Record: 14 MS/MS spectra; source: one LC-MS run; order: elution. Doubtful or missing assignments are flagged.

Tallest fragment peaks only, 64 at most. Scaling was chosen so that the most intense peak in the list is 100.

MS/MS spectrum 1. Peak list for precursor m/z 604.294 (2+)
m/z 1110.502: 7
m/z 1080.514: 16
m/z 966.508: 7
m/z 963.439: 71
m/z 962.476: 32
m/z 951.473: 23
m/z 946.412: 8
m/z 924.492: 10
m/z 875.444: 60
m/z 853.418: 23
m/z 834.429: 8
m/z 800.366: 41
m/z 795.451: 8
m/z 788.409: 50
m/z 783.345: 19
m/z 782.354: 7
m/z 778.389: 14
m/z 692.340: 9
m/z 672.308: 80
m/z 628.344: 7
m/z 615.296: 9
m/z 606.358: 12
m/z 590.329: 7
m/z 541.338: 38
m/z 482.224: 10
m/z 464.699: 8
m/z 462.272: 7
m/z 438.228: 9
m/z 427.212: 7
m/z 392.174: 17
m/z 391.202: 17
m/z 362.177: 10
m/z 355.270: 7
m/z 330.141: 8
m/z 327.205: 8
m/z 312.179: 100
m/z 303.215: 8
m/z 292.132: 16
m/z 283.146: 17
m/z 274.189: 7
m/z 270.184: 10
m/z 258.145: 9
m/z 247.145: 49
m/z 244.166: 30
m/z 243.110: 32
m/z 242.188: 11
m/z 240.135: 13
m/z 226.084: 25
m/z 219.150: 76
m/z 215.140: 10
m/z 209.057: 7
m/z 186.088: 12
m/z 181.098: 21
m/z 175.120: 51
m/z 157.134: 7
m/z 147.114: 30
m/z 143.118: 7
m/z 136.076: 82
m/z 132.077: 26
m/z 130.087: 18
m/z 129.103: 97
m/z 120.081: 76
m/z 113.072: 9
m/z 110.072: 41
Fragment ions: y1 +R (175.12); y2 +V (274.19); y4 +ST (462.27); y5 +Q (590.33); y7 +GM (778.39); y8 +P (875.44); y8^2 (438.23); y9 +S (962.48); b2 +NQ (243.11); b3 +S (330.14); b2-NH3 (226.08)
Interpretation: NQSPGMQSTVR via the M+3 peak, 0.99
Modified residues: none | Chemical formula: C47H81N17O18S | Neutral mass: 1206.573 Da (M+3 peak)

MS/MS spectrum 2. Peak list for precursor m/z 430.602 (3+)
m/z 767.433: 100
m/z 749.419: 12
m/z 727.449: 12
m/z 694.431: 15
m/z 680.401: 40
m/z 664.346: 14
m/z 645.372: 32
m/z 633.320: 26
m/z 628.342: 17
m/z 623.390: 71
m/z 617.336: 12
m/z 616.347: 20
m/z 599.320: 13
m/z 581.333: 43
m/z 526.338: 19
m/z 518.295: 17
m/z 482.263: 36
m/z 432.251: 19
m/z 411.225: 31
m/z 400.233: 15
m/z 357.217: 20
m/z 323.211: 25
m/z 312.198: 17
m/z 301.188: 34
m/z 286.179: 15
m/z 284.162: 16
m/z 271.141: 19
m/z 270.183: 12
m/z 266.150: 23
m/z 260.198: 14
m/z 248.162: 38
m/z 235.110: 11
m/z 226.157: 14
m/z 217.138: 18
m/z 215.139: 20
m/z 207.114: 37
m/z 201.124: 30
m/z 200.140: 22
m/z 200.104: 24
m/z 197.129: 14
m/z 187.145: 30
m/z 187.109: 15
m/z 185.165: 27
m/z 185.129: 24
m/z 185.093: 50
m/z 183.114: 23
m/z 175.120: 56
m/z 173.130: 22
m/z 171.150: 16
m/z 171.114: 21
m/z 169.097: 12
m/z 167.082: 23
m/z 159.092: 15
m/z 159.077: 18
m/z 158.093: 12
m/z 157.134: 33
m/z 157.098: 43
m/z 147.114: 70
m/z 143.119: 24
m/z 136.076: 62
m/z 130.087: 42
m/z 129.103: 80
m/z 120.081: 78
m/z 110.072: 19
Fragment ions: y1 +K (147.11); y3 +PG (301.19); y5 +PK (526.34); y6 +P (623.39); y6^2 (312.20); y7 +A (694.43); b2 +IA (185.13); y1-H2O (129.10); y1-NH3 (130.09); y2-NH3 (187.11); y3-NH3 (284.16); a2 (157.13)
Interpretation: IAQAVLAPPKPGK, 0.99
Modified residues: none | Chemical formula: C60H104N16O15 | Neutral mass: 1288.784 Da

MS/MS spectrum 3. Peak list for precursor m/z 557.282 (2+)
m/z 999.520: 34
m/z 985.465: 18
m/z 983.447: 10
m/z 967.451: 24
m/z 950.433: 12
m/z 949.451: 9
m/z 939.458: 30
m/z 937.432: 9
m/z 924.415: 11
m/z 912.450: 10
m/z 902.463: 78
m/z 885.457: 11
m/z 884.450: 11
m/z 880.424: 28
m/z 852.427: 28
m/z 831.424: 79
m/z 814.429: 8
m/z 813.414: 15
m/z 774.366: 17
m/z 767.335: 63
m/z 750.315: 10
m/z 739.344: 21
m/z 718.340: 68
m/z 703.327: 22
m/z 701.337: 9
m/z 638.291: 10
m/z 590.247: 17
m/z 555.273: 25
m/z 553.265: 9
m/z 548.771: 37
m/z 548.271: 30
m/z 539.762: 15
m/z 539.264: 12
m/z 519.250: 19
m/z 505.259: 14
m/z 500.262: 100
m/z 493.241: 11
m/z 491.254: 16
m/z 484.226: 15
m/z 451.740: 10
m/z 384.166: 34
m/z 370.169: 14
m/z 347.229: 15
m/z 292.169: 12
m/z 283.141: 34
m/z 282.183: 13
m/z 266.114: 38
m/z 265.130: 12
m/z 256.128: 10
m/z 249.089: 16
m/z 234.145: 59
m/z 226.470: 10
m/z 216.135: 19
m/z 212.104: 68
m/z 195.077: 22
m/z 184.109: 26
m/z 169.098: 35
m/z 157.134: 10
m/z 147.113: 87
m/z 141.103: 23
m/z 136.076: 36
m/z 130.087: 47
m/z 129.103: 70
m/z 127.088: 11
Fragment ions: y1 +K (147.11); y2 +S (234.15); y3 +L (347.23); y5 +GE[Cation:Na] (555.27); y6 +Y (718.34); y7 +L (831.42); y8 +A (902.46); y8^2 (451.74); y9 +P (999.52); y9^2 (500.26); b2 +NP (212.10); b3 +A (283.14); b7 (767.34); b8 +L (880.42); b9 +S (967.45); y1-H2O (129.10); y1-NH3 (130.09); y2-H2O (216.14); y7-H2O (813.41); y8-H2O (884.45); y9-H2O^2 (491.25); b2-NH3 (195.08); b3-H2O (265.13); b3-NH3 (266.11); b7-NH3 (750.32); b9-NH3 (950.43); a2 (184.11); a7 (739.34); a8 (852.43); a9 (939.46); prec-NH3^2 (548.77); PA-CO internal (141.10); PA internal (169.10); PAL internal (282.18); immonium Y (136.08); y8-H2O 13C (885.46)
Interpretation: NPALYGELSK with a sodium ion in place of a proton (+21.982 Da); the site is not settled, 0.90
Neutral mass: 1112.549 Da

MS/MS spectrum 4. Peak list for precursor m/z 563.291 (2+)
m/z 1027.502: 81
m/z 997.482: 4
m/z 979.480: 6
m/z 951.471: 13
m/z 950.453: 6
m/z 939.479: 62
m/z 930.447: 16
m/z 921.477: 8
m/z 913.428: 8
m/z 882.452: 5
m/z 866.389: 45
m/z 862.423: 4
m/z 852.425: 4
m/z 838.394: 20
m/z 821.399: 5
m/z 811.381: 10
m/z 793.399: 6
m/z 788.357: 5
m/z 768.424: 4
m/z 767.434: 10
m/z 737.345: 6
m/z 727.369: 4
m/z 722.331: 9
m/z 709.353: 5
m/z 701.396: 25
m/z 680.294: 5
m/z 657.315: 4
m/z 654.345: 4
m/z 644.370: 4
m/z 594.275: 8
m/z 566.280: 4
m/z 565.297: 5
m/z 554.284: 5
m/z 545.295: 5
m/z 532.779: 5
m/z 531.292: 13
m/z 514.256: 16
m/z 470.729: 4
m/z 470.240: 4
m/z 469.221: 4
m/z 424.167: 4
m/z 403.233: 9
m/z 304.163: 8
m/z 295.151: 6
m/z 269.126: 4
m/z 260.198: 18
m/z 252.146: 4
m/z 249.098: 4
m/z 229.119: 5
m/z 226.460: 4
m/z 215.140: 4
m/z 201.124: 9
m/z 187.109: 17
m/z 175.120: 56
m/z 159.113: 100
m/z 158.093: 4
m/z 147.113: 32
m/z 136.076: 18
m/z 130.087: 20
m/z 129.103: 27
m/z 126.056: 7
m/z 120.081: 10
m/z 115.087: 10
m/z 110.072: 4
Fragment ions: y1 +K (147.11); y2 +L (260.20); y6 (654.35); y7 +L (767.43); y8 +D (882.45); y9 +G (939.48); y9^2 (470.24); b2 +SV (187.11); b9 (866.39); b10 +L (979.48); y1-H2O (129.10); y1-NH3 (130.09); y9-H2O (921.48); a2 (159.11); a9 (838.39); prec-H2O^2 (554.28)
Interpretation: SVGDLTAAELK with a sodium ion in place of a proton (+21.982 Da); the site is not settled, 0.90
Neutral mass: 1124.567 Da

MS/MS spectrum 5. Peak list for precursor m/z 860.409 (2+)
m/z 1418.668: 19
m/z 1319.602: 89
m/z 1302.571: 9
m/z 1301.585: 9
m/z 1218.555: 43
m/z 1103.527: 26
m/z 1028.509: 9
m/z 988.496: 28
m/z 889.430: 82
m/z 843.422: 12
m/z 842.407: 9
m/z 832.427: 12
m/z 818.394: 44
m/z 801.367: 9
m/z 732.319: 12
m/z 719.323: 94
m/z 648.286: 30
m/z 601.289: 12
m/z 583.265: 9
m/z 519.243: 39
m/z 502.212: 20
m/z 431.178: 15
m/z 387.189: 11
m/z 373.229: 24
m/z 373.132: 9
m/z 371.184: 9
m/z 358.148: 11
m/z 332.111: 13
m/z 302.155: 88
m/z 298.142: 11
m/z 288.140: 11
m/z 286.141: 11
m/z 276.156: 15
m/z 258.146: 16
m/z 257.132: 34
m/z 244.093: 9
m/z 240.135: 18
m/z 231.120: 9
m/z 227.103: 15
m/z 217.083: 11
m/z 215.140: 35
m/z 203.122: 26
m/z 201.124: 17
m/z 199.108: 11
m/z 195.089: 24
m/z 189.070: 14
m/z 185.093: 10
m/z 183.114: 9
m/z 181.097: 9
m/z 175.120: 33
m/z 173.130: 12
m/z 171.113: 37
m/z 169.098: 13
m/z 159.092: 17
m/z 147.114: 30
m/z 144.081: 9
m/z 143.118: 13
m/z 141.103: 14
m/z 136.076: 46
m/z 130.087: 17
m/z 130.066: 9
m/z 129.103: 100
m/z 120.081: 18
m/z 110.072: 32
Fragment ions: y1 +K (147.11); y2 +E (276.16); y4 +NE (519.24); y5 +E (648.29); y6 +A (719.32); y7 +V (818.39); y9 +AV (988.50); y10 +D (1103.53); y11 +D (1218.56); y12 +T (1319.60); y13 +V (1418.67); b2 +LG (171.11); b3 +M (302.16); y1-H2O (129.10); y1-NH3 (130.09); y2-H2O (258.15); y3-H2O (387.19); y4-NH3 (502.21); y7-NH3 (801.37); y12-H2O (1301.59); y12-NH3 (1302.57); a2 (143.12); VT-CO internal (173.13); VT-H2O internal (183.11); GM internal (189.07); VT internal (201.12); TD internal (217.08); EN internal (244.09); DAV internal (286.14); GMV internal (288.14); TDD internal (332.11); VTDD internal (431.18)
Interpretation: LGMVTDDAVVAENEEK, 0.98
Modified residues: none | Chemical formula: C71H118N18O29S | Neutral mass: 1718.803 Da

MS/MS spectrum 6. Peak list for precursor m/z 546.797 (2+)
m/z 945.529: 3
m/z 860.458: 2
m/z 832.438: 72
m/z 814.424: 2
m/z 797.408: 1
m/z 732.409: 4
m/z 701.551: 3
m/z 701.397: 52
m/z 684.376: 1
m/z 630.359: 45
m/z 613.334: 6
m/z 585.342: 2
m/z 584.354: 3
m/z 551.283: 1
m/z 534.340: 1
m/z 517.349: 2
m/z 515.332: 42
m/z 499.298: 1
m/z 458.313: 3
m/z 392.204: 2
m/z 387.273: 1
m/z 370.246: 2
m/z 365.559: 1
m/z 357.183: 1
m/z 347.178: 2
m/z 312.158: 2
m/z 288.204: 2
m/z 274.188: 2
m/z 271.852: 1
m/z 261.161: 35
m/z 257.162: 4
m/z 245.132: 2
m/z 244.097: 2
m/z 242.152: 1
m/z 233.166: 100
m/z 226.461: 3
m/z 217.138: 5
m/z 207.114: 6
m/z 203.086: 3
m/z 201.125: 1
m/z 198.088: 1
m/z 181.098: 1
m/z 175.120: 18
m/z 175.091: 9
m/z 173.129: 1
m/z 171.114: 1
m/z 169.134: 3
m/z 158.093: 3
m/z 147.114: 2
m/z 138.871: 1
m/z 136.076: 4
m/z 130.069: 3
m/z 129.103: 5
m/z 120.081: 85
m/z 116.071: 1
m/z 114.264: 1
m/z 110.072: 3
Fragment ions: y1 +R (175.12); y2 +V (274.19); y3 +L (387.27); y4 +A (458.31); y5 +G (515.33); y6 +N[Deamidated] (630.36); y7 +A (701.40); y8 +M (832.44); y9 +I (945.53); b2 +FI (261.16); b3 +M (392.20); y1-NH3 (158.09); y2-NH3 (257.16); y3-NH3 (370.25); y6-NH3 (613.33); y7-NH3 (684.38); a2 (233.17); MA-CO internal (175.09); MA internal (203.09); IM-CO internal (217.14); GAL internal (242.15); IM internal (245.13); immonium F (120.08)
Interpretation: FIMAN[Deamidated]GALVR, 0.99
Modified residues: deamidation on N5 | Chemical formula: C49H81N13O13S | Neutral mass: 1091.579 Da

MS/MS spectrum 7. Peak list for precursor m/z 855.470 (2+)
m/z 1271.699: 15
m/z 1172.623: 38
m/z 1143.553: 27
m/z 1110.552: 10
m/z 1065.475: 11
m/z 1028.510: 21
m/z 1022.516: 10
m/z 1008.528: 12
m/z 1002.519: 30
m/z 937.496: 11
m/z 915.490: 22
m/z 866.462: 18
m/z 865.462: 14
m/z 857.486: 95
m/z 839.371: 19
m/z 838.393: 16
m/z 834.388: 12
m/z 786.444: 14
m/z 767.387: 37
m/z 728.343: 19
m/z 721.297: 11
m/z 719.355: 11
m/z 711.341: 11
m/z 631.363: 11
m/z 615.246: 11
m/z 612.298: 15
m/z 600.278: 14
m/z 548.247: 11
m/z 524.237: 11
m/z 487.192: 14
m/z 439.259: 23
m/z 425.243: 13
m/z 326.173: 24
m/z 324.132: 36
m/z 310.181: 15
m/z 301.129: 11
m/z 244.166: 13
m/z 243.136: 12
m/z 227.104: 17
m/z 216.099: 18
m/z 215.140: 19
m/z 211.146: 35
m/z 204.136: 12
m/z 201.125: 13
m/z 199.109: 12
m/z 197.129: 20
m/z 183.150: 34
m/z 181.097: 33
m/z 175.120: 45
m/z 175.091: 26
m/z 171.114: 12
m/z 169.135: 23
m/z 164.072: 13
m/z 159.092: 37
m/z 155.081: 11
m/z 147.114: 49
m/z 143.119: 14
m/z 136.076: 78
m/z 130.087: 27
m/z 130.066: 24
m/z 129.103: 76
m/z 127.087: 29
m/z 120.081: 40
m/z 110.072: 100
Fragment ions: y1 +K (147.11); y8 (915.49); y9 +S (1002.52); y11 +GI (1172.62); y12 +V (1271.70); b2 +LP (211.15); b4 +VE (439.26); y1-H2O (129.10); y1-NH3 (130.09); a2 (183.15)
Interpretation: LPVEVGISPSVEQVEK, 0.80
Neutral mass: 1708.925 Da

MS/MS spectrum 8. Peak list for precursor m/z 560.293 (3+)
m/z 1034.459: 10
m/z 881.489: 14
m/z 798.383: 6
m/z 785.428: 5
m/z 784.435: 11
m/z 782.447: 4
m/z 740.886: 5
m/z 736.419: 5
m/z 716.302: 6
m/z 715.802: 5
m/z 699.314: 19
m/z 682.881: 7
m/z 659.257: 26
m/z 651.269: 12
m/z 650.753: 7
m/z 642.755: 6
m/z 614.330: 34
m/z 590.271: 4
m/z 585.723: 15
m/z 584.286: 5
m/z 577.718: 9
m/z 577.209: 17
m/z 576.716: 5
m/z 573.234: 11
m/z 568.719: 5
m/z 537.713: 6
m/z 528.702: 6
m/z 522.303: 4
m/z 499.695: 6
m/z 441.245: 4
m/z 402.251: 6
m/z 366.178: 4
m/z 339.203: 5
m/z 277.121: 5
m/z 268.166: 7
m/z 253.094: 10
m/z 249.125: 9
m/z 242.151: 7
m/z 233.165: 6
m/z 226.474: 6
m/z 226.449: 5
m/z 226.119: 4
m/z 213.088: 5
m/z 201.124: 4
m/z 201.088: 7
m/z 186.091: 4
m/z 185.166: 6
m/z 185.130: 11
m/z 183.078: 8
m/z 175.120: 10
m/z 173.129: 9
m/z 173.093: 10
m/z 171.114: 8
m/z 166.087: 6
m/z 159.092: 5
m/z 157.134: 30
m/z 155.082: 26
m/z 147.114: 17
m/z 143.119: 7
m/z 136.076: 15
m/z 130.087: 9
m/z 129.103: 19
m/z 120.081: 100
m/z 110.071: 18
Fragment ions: y1 +R (175.12); y3 +NI (402.25); y5 +PD (614.33); y7 +GL (784.44); y8 +P (881.49); y8^2 (441.25); b2 +HD (253.09); b3 +I (366.18); b5 +FA (584.29); b6 +D (699.31); b7 +V (798.38); PGL internal (268.17); immonium H (110.07); immonium F (120.08)
Interpretation: HDIFADVPGLPDNIR, 0.75
Neutral mass: 1677.857 Da

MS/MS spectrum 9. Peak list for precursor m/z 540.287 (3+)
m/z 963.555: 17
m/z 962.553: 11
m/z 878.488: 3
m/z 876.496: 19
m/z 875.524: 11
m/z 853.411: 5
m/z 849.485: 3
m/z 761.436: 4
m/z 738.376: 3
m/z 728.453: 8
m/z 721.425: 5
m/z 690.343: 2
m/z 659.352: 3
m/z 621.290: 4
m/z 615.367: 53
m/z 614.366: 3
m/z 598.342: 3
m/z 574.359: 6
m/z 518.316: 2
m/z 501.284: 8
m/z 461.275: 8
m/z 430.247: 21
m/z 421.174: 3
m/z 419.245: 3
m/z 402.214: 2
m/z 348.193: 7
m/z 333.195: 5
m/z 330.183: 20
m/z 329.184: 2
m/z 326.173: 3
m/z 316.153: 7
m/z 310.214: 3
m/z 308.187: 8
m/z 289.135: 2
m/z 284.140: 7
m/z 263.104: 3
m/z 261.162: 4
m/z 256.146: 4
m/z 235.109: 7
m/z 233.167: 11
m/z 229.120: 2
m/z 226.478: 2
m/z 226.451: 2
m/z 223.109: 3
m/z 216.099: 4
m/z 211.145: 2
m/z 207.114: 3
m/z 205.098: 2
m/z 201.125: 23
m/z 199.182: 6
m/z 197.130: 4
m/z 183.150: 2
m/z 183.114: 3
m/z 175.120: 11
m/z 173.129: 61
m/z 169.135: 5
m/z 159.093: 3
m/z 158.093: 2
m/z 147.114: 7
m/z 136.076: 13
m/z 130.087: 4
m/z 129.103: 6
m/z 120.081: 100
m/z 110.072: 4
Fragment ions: y1 +K (147.11); y4 +TNV (461.28); y5 +L (574.36); y6 +F (721.43); y8 +GA (849.49); b2 +LS (201.13); b5 +YEQ (621.29); y1-H2O (129.10); y1-NH3 (130.09); b2-H2O (183.11); a2 (173.13); FG internal (205.10); TN internal (216.10); FL-CO internal (233.17); FL internal (261.16); LTN internal (329.18); YEQ internal (421.17); immonium F (120.08); immonium Y (136.08)
Interpretation: LSYEQFGAFLTNVK via the M+2 peak, 0.90
Modified residues: none | Chemical formula: C76H113N17O22 | Neutral mass: 1617.839 Da (M+2 peak)

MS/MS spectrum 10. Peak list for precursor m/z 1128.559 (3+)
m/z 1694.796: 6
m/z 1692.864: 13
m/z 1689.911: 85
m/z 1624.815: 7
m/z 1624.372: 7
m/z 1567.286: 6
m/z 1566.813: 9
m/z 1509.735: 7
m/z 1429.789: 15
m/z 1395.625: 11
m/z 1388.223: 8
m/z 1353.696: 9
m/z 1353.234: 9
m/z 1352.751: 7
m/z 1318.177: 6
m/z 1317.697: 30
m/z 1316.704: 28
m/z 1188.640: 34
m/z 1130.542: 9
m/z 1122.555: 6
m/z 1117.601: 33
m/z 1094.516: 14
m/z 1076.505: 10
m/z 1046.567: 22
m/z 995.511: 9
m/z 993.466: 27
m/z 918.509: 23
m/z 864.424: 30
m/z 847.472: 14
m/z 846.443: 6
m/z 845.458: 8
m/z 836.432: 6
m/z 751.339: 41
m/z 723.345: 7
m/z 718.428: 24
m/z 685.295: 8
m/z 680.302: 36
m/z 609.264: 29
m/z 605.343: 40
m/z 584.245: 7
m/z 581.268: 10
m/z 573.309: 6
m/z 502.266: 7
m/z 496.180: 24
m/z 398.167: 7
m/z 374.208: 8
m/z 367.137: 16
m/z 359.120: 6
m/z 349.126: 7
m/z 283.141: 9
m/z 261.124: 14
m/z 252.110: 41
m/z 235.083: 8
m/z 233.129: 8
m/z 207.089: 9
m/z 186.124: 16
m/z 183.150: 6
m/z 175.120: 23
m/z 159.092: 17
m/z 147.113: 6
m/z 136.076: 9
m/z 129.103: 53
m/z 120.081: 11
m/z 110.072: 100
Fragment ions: y1 +R (175.12); y5 (605.34); y7 +E[Methyl]V (847.47); y8 +A (918.51); y9 +Q (1046.57); y10 +A (1117.60); y11 +A (1188.64); y12 +Q (1316.70); y13 +L (1429.79); y15 +PY (1689.91); y15^2 (845.46); y25^2 (1388.22); b2 +HN (252.11); b3 +D (367.14); b4 +E (496.18); b5 +L (609.26); b6 +A (680.30); b7 +A (751.34); b8 +L (864.42); b9 +E (993.47); b10 +T (1094.52); b12 +WD (1395.63); b15 +NGK (1694.80); b2-NH3 (235.08); b3-H2O (349.13); b10-H2O (1076.51); a5 (581.27); a7 (723.35); a8 (836.43); prec-H2O^3 (1122.56); GK internal (186.12); PY-CO internal (233.13); PY internal (261.12); NDE internal (359.12); PYL internal (374.21); PYLQ internal (502.27); PYLQA internal (573.31); immonium H (110.07); immonium F (120.08); immonium Y (136.08); immonium W (159.09); y12 13C (1317.70)
Interpretation: HNDELAALETWDNGKPYLQAAQAE[Methyl]VPSFVR, 0.25; else HNDEIAALETWDNGKPYLQAAQAE[Methyl]VPSFVR, 0.25
These differ only by I and L, which have the same mass.
Neutral mass: 3382.655 Da

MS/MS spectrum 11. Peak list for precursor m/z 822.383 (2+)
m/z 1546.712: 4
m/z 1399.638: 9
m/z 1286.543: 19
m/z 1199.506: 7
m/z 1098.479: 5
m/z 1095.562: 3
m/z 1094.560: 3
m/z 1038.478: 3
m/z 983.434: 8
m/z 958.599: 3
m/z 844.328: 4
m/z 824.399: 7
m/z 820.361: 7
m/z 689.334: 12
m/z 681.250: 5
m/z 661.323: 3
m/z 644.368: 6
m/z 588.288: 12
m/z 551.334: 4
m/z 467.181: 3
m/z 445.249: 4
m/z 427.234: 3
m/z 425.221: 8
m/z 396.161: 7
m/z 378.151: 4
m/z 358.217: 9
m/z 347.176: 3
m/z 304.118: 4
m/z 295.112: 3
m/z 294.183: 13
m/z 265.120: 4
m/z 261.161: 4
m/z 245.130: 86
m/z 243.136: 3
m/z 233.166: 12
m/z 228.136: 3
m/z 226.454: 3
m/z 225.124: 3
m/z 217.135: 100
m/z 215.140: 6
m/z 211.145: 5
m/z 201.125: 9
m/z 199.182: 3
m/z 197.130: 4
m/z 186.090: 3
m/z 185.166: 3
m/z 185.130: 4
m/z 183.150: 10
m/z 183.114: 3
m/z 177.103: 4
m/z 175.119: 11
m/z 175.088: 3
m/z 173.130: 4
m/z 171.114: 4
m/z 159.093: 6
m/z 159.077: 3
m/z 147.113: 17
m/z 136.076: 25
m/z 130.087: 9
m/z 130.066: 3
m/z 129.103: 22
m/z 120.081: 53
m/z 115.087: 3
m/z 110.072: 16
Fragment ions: y1 +K (147.11); y2 +F (294.18); y3 +M (425.22); y4 +Y (588.29); y5 +T (689.33); y6 +M (820.36); y7 +Y (983.43); y8 +D (1098.48); y9 +T (1199.51); y10 +S (1286.54); y11 +I (1399.64); y12 +F (1546.71); b2 +PF (245.13); b3 +I (358.22); b4 +S (445.25); b6 +TD (661.32); b7 +Y (824.40); y1-H2O (129.10); y1-NH3 (130.09); b4-H2O (427.23); b9-H2O (1038.48); a2 (217.14); IS-CO internal (173.13); IS-H2O internal (183.11); IS internal (201.13); FI-CO internal (233.17); FI internal (261.16); TY internal (265.12); YM internal (295.11); STD internal (304.12); YMT-H2O internal (378.15); YMT internal (396.16); STDY internal (467.18); immonium F (120.08); immonium Y (136.08)
Interpretation: PFISTDYMTYMFK, 0.90
Modified residues: none | Chemical formula: C78H110N14O21S2 | Neutral mass: 1642.751 Da

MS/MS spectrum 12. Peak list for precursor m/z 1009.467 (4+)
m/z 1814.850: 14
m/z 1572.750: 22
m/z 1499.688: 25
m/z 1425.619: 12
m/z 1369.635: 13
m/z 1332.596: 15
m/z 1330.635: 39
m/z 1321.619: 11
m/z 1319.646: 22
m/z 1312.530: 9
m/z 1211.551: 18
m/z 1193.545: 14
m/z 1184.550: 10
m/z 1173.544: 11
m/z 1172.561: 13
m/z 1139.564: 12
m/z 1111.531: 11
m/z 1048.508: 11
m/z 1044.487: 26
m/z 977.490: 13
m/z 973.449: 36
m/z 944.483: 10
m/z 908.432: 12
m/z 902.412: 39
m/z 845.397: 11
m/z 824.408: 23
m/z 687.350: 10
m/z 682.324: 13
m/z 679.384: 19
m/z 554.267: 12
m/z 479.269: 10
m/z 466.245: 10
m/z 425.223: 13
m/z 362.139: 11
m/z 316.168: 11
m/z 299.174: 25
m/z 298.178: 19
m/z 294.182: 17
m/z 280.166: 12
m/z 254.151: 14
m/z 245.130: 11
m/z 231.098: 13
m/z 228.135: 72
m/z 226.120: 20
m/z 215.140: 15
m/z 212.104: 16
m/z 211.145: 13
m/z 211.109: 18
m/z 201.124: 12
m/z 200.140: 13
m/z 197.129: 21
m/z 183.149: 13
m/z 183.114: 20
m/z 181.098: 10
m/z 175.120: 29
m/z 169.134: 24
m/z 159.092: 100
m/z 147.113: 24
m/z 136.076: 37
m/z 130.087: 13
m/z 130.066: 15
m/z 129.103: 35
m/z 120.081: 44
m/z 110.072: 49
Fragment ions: y1 +K (147.11); y2 +F (294.18); y3 +M (425.22); y4 +E (554.27); y5 +Q (682.32); y6 +Y (845.40); y7 +G (902.41); y8 +A (973.45); y9 +A (1044.49); y10 +Q (1172.56); y13 +PTE (1499.69); y16 +PFA (1814.85); y23^2 (1319.65); b2 +LN (228.14); b3 +A (299.17); b11 (1211.55); y1-H2O (129.10); y1-NH3 (130.09); b2-NH3 (211.11); b11-H2O (1193.55); a2 (200.14); PV-CO internal (169.13); VT-H2O internal (183.11); PV internal (197.13); VT internal (201.12); PN internal (212.10); TE internal (231.10); PF internal (245.13); PVT-H2O internal (280.17); PVT internal (298.18); PFA internal (316.17); TNIH internal (466.25); PNFTNI internal (687.35); immonium H (110.07); immonium F (120.08); immonium Y (136.08); immonium W (159.09)
Interpretation: LNATTEMMPVTWPNFTNIHPFAPTEQAAGYQEMFK and a sodium ion in place of a proton (+21.982 Da), position not fixed by the fragments, 0.40
Neutral mass: 4033.839 Da

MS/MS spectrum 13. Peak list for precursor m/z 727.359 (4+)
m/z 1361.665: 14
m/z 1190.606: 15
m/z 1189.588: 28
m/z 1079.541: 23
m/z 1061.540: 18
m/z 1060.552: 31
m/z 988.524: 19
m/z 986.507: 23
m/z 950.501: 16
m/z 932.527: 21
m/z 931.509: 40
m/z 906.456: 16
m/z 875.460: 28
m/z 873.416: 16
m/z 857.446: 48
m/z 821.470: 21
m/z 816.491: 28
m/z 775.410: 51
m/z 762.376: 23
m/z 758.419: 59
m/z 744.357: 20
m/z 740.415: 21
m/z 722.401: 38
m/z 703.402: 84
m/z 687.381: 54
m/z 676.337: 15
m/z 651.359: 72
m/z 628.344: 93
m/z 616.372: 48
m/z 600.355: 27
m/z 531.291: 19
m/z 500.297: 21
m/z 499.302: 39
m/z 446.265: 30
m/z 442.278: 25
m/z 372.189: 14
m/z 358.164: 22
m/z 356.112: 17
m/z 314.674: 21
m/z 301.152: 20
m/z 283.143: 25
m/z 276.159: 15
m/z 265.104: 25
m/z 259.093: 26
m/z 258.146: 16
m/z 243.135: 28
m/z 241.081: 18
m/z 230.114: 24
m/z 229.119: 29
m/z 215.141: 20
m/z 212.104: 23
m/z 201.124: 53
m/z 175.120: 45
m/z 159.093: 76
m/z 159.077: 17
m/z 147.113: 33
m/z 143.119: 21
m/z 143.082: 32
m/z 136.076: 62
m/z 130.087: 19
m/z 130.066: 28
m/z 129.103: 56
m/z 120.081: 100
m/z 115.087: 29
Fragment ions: -
Interpretation: unknown
Neutral mass: 2905.407 Da

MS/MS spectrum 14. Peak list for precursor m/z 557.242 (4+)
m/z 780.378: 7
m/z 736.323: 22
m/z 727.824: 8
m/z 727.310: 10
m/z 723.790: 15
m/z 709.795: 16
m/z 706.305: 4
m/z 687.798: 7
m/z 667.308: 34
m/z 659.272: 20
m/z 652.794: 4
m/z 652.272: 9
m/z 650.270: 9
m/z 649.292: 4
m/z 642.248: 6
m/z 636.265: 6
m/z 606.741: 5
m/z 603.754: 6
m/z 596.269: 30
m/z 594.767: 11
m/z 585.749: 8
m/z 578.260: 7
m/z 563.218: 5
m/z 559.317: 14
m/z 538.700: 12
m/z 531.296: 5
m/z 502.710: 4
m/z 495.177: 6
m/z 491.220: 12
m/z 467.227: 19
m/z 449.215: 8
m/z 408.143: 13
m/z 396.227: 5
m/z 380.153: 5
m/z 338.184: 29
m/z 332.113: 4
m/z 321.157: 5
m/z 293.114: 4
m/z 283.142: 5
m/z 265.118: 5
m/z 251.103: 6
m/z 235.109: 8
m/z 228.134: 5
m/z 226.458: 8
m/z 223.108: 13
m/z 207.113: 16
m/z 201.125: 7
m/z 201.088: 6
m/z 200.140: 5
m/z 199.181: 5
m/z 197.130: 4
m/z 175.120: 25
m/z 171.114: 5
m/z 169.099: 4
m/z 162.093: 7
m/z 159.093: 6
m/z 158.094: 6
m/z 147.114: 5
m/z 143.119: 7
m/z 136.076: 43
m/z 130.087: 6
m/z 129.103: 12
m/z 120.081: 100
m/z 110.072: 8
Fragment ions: y1 +R (175.12); y2 +Y (338.18); y3 +E (467.23); y4 +E (596.27); y5 +A (667.31); y10^2 (652.27); y11^2 +A (687.80); y12^2 +P (736.32); b2 +FS (235.11); b5 +YED (642.25); y1-NH3 (158.09); y2-NH3 (321.16); y3-H2O (449.22); y4-H2O (578.26); y5-H2O (649.29); a2 (207.11); PA internal (169.10); AE internal (201.09); SY-CO internal (223.11); SY internal (251.10); YE-CO internal (265.12); YE internal (293.11); YED internal (408.14); SYED internal (495.18); PAD[Cation:Ca]LQ internal (563.22); immonium F (120.08); immonium Y (136.08)
Interpretation: FSYEDIPADLQELAEEYR plus a calcium ion in place of two protons (+37.947 Da), site not determined, 0.90
Neutral mass: 2224.939 Da

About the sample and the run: The protein sample was treated with trypsin for digestion. Note that fragmentation was by HCD.